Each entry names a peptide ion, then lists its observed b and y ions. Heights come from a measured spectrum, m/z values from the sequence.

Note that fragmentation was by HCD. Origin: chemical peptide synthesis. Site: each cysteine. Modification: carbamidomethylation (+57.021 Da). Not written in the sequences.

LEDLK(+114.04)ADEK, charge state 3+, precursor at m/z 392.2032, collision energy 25
BEGIN PEAKS
[147.11, 0.18] [y1]
[243.13, 0.46] [b2]
[276.16, 0.70] [y2]
[352.68, 0.10] [y5^2+]
[357.20, 0.03] [b5^2+]
[358.16, 0.41] [b3]
[391.18, 0.25] [y3]
[409.22, 0.14] [y6^2+]
[450.23, 0.02] [b7^2+]
[462.22, 1.00] [y4]
[466.74, 0.18] [y7^2+]
[471.24, 0.23] [b4]
[704.36, 0.34] [y5]
[713.38, 0.01] [b5]
[817.44, 0.07] [y6]
[932.47, 0.02] [y7]
END PEAKS

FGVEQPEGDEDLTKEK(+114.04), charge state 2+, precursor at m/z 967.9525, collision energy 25
BEGIN PEAKS
[205.10, 0.08] [b2]
[261.16, 0.12] [y1]
[304.17, 0.15] [b3]
[390.20, 0.08] [y2]
[433.21, 0.22] [b4]
[518.29, 0.15] [y3]
[561.27, 0.40] [b5]
[619.34, 0.13] [y4]
[658.32, 0.02] [b6]
[687.82, 0.17] [y11^2+]
[732.43, 0.09] [y5]
[751.85, 0.07] [y12^2+]
[787.36, 0.05] [b7]
[816.37, 0.07] [y13^2+]
[837.88, 0.01] [b15^2+]
[844.38, 0.01] [b8]
[847.45, 0.05] [y6]
[865.91, 0.04] [y14^2+]
[894.42, 0.03] [y15^2+]
[976.49, 0.08] [y7]
[1088.45, 0.01] [b10]
[1091.52, 0.04] [y8]
[1148.54, 0.13] [y9]
[1203.48, 0.03] [b11]
[1277.59, 0.04] [y10]
[1316.56, 0.02] [b12]
[1374.64, 1.00] [y11]
[1417.61, 0.02] [b13]
[1502.70, 0.03] [y12]
[1545.71, 0.02] [b14]
[1631.74, 0.02] [y13]
[1674.75, 0.03] [b15]
END PEAKS

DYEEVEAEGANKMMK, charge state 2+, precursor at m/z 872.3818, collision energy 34
BEGIN PEAKS
[147.11, 0.29] [y1]
[278.15, 0.21] [y2]
[279.10, 1.00] [b2]
[408.14, 0.82] [b3]
[409.19, 0.18] [y3]
[490.24, 0.03] [y9^2+]
[537.18, 0.67] [b4]
[537.29, 0.14] [y4]
[554.76, 0.05] [y10^2+]
[604.29, 0.08] [y11^2+]
[636.25, 0.14] [b5]
[651.33, 0.17] [y5]
[668.82, 0.06] [y12^2+]
[722.37, 0.09] [y6]
[733.34, 0.08] [y13^2+]
[765.29, 0.05] [b6]
[779.39, 0.48] [y7]
[908.43, 0.34] [y8]
[979.47, 0.55] [y9]
[1108.51, 0.65] [y10]
[1207.58, 0.31] [y11]
[1336.62, 0.10] [y12]
[1465.67, 0.05] [y13]
END PEAKS

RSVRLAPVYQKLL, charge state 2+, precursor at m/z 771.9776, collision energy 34
BEGIN PEAKS
[132.10, 0.01] [y1]
[245.19, 0.03] [y2]
[343.21, 0.01] [b3]
[373.28, 0.09] [y3]
[440.28, 0.02] [b8^2+]
[499.31, 0.03] [b4]
[501.34, 0.01] [y4]
[521.81, 0.09] [b9^2+]
[585.84, 0.15] [b10^2+]
[649.89, 1.00] [b11^2+]
[683.43, 0.03] [b6]
[706.43, 0.23] [b12^2+]
[763.47, 0.27] [y6]
[860.52, 0.02] [y7]
[879.55, 0.02] [b8]
[931.56, 0.02] [y8]
[1042.62, 0.03] [b9]
[1044.65, 0.01] [y9]
[1170.67, 0.05] [b10]
[1386.85, 0.04] [y12]
END PEAKS

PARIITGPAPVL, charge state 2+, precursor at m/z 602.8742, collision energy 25
BEGIN PEAKS
[132.10, 0.01] [y1]
[231.17, 0.01] [y2]
[325.20, 0.01] [b3]
[328.22, 0.66] [y3]
[399.26, 0.01] [y4]
[403.75, 0.02] [b8^2+]
[438.28, 0.01] [b4]
[439.27, 0.21] [b9^2+]
[487.79, 0.58] [b10^2+]
[496.31, 0.03] [y5]
[537.33, 0.42] [b11^2+]
[551.37, 0.08] [b5]
[553.33, 0.05] [y6]
[652.41, 0.07] [b6]
[654.38, 0.05] [y7]
[709.44, 0.06] [b7]
[806.49, 0.01] [b8]
[877.53, 1.00] [b9]
[1073.65, 0.04] [b11]
END PEAKS

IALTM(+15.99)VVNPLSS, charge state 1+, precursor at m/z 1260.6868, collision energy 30
BEGIN PEAKS
[185.13, 0.11] [b2]
[399.26, 0.12] [b4]
[403.22, 0.52] [y4]
[517.26, 0.12] [y5]
[546.30, 0.47] [b5]
[645.36, 1.00] [b6]
[744.43, 0.40] [b7]
[858.48, 0.45] [b8]
[955.53, 0.11] [b9]
END PEAKS

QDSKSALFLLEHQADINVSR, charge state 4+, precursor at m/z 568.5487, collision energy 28
BEGIN PEAKS
[175.12, 0.08] [y1]
[244.09, 0.04] [b2]
[262.15, 0.24] [y2]
[294.68, 0.03] [y5^2+]
[352.19, 0.06] [y6^2+]
[361.22, 0.29] [y3]
[365.69, 0.03] [b7^2+]
[439.22, 0.04] [b8^2+]
[457.24, 0.02] [b12^3+]
[475.26, 0.60] [y4]
[520.27, 0.43] [y9^2+]
[561.95, 0.02] [b15^3+]
[584.79, 0.29] [y10^2+]
[588.35, 0.23] [y5]
[617.29, 0.04] [b6]
[641.33, 0.89] [y11^2+]
[676.70, 0.09] [y18^3+]
[685.36, 0.09] [b12^2+]
[697.87, 1.00] [y12^2+]
[703.37, 0.22] [y6]
[715.04, 0.03] [y19^3+]
[730.37, 0.14] [b7]
[771.41, 0.71] [y13^2+]
[774.41, 0.35] [y7]
[827.95, 0.10] [y14^2+]
[842.42, 0.27] [b15^2+]
[863.47, 0.04] [y15^2+]
[877.44, 0.07] [b8]
[902.47, 0.26] [y8]
[906.98, 0.09] [y16^2+]
[1039.53, 0.08] [y9]
END PEAKS

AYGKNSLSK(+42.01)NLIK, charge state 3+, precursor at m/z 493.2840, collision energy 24
BEGIN PEAKS
[147.11, 0.07] [y1]
[235.11, 0.11] [b2]
[260.20, 0.04] [y2]
[367.70, 0.01] [b7^2+]
[372.73, 0.05] [y6^2+]
[553.29, 0.02] [b10^2+]
[593.86, 0.03] [y10^2+]
[609.83, 0.03] [b11^2+]
[621.30, 0.11] [b6]
[622.37, 1.00] [y11^2+]
[657.43, 0.09] [y5]
[703.90, 0.31] [y12^2+]
[734.38, 0.03] [b7]
[744.46, 0.39] [y6]
[857.55, 0.01] [y7]
[944.58, 0.02] [y8]
[1058.62, 0.05] [y9]
END PEAKS